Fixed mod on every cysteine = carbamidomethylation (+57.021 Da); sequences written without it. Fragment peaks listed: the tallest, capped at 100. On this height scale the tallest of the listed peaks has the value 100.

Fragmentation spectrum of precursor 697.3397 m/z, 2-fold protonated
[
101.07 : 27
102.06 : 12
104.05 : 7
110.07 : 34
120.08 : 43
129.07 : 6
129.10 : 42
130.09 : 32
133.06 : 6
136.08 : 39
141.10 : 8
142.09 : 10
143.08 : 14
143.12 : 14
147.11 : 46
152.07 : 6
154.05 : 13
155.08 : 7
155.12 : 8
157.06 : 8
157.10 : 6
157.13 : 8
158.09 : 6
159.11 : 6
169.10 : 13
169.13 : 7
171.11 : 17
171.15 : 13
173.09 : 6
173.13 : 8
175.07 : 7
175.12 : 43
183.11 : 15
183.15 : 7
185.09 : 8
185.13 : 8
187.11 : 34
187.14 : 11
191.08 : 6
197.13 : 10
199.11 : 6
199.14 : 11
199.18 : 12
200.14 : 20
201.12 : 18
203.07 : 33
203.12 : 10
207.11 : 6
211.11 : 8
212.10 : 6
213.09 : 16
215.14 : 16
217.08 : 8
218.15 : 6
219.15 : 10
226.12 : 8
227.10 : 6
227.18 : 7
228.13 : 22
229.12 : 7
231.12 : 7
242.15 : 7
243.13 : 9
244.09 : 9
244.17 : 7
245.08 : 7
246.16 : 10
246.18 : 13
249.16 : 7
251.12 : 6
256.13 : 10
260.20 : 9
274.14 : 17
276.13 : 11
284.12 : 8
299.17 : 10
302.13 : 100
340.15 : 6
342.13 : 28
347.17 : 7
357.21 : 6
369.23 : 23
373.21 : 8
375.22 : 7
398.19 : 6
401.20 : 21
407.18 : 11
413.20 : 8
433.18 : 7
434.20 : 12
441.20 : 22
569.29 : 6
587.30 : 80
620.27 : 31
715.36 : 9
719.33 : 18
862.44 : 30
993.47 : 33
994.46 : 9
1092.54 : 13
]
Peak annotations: 302.13 = b3, 587.30 = y5, 147.11 = y1, 120.08 = imm F, 129.10 = y1-18, 203.07 = b2, 993.47 = y8, 130.09 = y1-17, 862.44 = y7, 342.13 = internal PDE, 101.07 = imm Q, 441.20 = internal PDEV, 401.20 = b4, 274.14 = a3, 246.18 = y2, 1092.54 = y9, 102.06 = imm E, 715.36 = y6, 373.21 = a4, 284.12 = b3-18, 375.22 = y3, 104.05 = imm M, 175.07 = a2, 569.29 = y5-18, 357.21 = y3-18
Possible identities:
1) SDVVMFQPDEVK: firm, 99%
Modifications: none; Formula: C61H96N14O21S; Theoretical neutral mass: 1392.6595 Da; Error: +3.8 ppm; Bonds covered: 9 of 11; Protein match: Up-regulated in Daf-2 domain-containing protein (pud-1.2, G5EET8); Neutral mass: 1392.665 Da; Order not shown by the fragments: S1-D2, P8-D9

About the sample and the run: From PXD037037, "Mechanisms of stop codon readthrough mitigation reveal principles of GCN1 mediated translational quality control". Species listed for the study: Caenorhabditis elegans and Homo sapiens. The digesting enzyme was trypsin. Acquisition: HCD on Q Exactive HF.